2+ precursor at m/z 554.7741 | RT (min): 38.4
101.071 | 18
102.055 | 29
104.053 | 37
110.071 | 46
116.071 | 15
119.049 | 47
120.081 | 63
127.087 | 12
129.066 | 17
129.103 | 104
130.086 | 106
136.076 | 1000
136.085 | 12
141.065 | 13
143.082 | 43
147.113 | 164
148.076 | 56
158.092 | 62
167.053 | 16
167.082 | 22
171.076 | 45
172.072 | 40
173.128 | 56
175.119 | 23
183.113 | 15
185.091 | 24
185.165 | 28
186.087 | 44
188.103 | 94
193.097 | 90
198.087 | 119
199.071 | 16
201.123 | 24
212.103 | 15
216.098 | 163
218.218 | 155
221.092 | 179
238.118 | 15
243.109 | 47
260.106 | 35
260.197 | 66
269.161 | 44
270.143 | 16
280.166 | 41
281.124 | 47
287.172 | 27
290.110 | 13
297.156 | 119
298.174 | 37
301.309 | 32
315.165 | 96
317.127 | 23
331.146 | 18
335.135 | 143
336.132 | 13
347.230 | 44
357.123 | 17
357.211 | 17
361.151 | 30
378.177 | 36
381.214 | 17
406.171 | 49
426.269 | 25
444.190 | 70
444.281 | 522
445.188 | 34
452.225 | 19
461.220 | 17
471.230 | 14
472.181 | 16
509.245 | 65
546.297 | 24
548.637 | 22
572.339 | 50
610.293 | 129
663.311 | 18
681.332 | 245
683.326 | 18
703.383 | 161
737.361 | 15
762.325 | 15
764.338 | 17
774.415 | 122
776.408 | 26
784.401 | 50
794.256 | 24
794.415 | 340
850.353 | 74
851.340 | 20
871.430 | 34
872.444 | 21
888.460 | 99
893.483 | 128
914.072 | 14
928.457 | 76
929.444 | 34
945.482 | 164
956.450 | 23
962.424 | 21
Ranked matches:
- YGNAMQPSIK, high
Modifications: none
Elemental formula: C48H77N13O15S
Calculated mass: 1107.5383 Da
Precursor mass error: -4.2 ppm
Bond coverage: 9 of 9
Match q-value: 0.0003
Species: Mus musculus
Observed mass: 1107.534 Da
Stretches of unproven order: none
Peak identities: 101.071 [Q immonium], 104.053 [M immonium], 129.103 [y1-18], 130.086 [y1-17], 136.076 [Y immonium], 147.113 [y1], 158.092 [int NA-28], 167.082 [int PS-18], 172.072 [int GN], 173.128 [int SI-28], 183.113 [int SI-18], 185.091 [int PS], 186.087 [int NA], 193.097 [a2], 201.123 [int SI], 221.092 [b2], 243.109 [int GNA], 260.106 [int MQ], 260.197 [y2], 280.166 [int PSI-18], 298.174 [int PSI], 317.127 [b3-18], 331.146 [int AMQ], 335.135 [b3], 347.230 [y3], 378.177 [a4], 406.171 [b4], 426.269 [y4-18], 444.190 [int MQPS], 444.281 [y4], 445.188 [int NAMQ], 572.339 [y5], 703.383 [y6], 762.325 [b7], 774.415 [y7], 871.430 [y8-17], 888.460 [y8], 928.457 [y9-17], 945.482 [y9]

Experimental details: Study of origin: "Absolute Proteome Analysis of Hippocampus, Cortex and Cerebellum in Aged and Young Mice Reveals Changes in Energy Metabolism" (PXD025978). In terms of species, the sample is from Mus musculus. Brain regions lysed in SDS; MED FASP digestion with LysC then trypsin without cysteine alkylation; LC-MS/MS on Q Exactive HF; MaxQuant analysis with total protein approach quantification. Recorded for this sample: strain: C57BL/10J; extract: SDS lysate, MED FASP LysC and trypsin digest. The digesting enzyme was trypsin. Which instrument and fragmentation? Q Exactive HF and HCD.